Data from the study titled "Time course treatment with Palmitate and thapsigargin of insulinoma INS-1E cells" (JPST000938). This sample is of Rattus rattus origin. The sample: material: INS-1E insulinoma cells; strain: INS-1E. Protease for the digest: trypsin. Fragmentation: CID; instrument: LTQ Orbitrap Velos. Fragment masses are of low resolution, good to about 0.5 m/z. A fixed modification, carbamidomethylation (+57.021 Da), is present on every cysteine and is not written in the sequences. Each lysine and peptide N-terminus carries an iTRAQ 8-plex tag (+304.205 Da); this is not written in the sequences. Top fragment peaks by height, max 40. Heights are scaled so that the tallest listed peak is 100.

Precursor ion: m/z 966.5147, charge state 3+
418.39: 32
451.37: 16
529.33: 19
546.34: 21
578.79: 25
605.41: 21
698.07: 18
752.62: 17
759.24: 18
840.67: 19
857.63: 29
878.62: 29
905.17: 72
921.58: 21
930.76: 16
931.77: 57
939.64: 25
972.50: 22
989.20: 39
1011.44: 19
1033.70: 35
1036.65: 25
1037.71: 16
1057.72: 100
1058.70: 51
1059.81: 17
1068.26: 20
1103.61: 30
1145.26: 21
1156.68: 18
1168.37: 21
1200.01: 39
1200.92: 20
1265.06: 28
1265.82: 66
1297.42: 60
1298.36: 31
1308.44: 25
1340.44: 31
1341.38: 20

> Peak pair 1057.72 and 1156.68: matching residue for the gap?
Measured gap 98.96 versus residue mass 99.07: a match to valine (V).

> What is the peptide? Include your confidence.
IQM(ox)LDDTQEAFEVPQRAPGK
How sure: firm, 99%
Other contenders: nothing close

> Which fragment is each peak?
- y7, 1057.72
- b8, 1265.82
- y14^2, 931.77
- y7 iso1, 1058.70
- y15^2, 989.20
- b15^2, 1033.70
- b1, 418.39
- b6, 1036.65
- b2, 546.34
- y3, 605.41
- b5, 921.58
- b2-NH3 or y7^2, 529.33
- y8, 1156.68
- b9^2 or y16^3, 698.07
- y11^2, 752.62
- y1, 451.37
- b6 iso1, 1037.71